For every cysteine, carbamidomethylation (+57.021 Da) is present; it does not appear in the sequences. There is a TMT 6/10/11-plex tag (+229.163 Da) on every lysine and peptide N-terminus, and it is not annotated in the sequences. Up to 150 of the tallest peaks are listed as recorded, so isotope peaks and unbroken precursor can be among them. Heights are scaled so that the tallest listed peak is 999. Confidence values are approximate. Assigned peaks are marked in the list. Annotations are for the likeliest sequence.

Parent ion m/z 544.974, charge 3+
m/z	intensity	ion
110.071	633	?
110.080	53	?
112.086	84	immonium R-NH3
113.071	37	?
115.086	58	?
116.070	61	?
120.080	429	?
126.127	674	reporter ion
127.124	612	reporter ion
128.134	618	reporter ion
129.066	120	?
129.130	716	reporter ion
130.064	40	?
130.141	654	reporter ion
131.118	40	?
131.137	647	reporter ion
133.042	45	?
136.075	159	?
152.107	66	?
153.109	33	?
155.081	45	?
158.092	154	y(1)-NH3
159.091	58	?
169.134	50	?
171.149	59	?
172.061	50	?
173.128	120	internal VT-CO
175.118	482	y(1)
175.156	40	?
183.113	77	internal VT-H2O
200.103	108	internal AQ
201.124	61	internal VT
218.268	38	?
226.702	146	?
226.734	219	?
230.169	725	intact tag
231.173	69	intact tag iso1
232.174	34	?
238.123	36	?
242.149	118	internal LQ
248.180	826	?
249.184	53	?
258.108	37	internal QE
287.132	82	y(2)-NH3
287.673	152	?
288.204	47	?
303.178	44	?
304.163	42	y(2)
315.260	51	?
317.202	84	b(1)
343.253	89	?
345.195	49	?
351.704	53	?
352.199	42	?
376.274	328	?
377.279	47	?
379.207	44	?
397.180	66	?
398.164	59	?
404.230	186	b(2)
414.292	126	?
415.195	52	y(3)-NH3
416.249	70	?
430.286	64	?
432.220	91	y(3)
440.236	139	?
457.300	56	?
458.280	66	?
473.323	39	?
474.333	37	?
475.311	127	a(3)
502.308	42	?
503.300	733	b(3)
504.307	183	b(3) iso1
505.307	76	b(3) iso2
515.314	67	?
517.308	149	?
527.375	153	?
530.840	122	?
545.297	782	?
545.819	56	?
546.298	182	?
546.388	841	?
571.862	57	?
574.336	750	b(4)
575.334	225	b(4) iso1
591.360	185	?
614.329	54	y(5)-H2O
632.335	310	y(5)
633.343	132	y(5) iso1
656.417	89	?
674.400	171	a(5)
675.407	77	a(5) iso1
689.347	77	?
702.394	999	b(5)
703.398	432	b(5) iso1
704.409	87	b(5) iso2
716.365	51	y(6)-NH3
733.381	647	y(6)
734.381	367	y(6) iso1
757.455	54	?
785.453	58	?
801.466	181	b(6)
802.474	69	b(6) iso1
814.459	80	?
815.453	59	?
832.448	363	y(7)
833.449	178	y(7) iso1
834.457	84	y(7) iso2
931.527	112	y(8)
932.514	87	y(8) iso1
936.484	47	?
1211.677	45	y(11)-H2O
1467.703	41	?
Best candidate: SSVAQVVTSLQER, confident
Chemical formula: C66[13C]4H122N19[15N]O24
Monoisotopic mass: 1631.9045 Da
Bonds covered: 11 of 12
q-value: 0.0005
Protein match: ATP synthase subunit alpha, chloroplastic (atpA, P56757)
Protein positions: 204-216
Species: Arabidopsis thaliana
Precursor neutral mass: 1631.900 Da
Order not fixed by the main ion series: S9-L10

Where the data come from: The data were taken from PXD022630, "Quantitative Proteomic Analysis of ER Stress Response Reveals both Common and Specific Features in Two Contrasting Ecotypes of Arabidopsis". The sample derives from Arabidopsis thaliana. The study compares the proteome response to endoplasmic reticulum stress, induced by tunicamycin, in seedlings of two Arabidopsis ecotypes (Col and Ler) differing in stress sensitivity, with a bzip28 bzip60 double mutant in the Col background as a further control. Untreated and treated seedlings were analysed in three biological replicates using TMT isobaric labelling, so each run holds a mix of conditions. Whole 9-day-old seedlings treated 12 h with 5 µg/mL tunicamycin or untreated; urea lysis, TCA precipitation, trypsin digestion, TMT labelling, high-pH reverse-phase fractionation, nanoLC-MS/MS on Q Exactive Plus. The digestion used trypsin. Tandem mass spectra were obtained by HCD.